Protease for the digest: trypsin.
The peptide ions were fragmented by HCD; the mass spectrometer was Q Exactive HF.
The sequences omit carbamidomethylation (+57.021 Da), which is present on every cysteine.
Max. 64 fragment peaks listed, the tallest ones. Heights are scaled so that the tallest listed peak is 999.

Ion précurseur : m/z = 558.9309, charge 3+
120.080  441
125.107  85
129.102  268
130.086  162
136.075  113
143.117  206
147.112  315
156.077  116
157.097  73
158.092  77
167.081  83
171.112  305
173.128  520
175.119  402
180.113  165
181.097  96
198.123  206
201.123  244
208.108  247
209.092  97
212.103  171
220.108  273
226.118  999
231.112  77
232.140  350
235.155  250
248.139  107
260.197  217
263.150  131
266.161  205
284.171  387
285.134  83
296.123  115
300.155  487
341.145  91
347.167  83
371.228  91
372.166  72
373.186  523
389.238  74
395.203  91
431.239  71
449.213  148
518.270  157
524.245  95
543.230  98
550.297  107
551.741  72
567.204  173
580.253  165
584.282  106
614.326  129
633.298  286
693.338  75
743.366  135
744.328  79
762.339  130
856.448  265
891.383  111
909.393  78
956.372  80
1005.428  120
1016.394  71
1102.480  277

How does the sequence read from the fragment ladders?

Since the precursor at m/z 558.9309 has charge 3+, its neutral mass is 1673.771 Da.

The y series goes from the C-terminus, and its starting value is water plus a proton (19.018):
y1 147.112: +128.094 = K
y2 284.171: +137.059 = H
y3 431.239: +147.068 = F
y4 518.270: +87.031 = S
y5 633.298: +115.028 = D
y6 762.339: +129.041 = E
y7 891.383: +129.044 = E
y8 1005.428: +114.045 = N
y9 1102.480: +97.052 = P
Whole peptide (MH+) minus the last y ion: 572.30 = an unresolved gap

Combined: [gap 572.30]PNEEDSFHK. These steps give only the mass of each gap.

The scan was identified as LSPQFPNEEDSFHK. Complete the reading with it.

Gap 572.30 -> LSPQF (572.296)
Its calculated mass is 1673.769 Da, and the precursor gives 1673.771.

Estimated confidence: 0.99
Peak annotations:
- 147.11: y1
- 284.17: y2
- 431.24: y3
- 518.27: y4
- 633.30: y5
- 762.34: y6
- 891.38: y7
- 1005.43: y8
- 1102.48: y9
- 551.74: y9²⁺
- 201.12: b2
- 129.10: y1-H2O
- 130.09: y1-NH3
- 266.16: y2-H2O
- 744.33: y6-H2O
- 543.23: y9-NH3²⁺
- 173.13: a2
- 341.15: int PNE
- 372.17: int SFH
- 373.19: int PQF
- 584.28: int PQFPN
- 120.08: imm(F)